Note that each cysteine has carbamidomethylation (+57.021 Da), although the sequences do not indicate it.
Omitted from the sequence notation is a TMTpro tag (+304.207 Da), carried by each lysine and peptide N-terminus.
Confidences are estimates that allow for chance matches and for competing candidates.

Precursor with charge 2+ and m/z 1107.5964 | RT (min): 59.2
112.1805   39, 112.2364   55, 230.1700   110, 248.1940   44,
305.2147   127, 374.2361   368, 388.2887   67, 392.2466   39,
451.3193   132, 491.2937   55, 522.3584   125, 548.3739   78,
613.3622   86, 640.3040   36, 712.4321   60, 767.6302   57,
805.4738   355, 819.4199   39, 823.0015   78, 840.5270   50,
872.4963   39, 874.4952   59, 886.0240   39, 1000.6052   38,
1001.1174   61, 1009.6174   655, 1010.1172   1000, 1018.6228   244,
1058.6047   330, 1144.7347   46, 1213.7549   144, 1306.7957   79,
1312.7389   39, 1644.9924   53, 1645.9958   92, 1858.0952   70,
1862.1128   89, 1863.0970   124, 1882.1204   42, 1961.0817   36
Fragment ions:
| m/z | ion |
|---|---|
| 305.21 | cleaved tag |
| 451.32 | y1 |
| 522.36 | y2 |
| 613.36 | b4-H3PO4 |
| 640.30 | b3 |
| 712.43 | b5-H3PO4 |
| 805.47 | y5 |
| 823.00 | y11-H3PO4++ |
| 874.50 | y6-H3PO4 |
| 1058.60 | prec-H3PO4++ |
| 1144.73 | b6-H3PO4 |
| 1306.80 | y7-H3PO4 |
| 1644.99 | y11-H3PO4 |
| 1646.00 | y11-H3PO4 iso1 |
Proposed peptide: S(+79.97)PAAVKS(+79.97)PGEAK - confident, 99%
Modified residues: phosphorylation on S1 and phosphorylation on S7
Elemental formula: C73[13C]21H161N17[15N]6O32P2
Precursor mass error: +4.6 ppm
Intensity explained: 31%
Bonds covered: 4 of 11
From protein: Neurofilament heavy polypeptide (Nefh, P19246)
Position in protein: 733-744
Precursor neutral mass: 2213.178 Da

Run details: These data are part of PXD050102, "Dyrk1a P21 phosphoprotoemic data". In terms of species, the sample is from Mus musculus. Conditions of this sample: material: whole brain; time: postnatal day 21; extract: phosphopeptide immunoaffinity enrichment. Protease used: trypsin. Tandem mass spectra were obtained on Orbitrap Fusion by means of HCD fragmentation.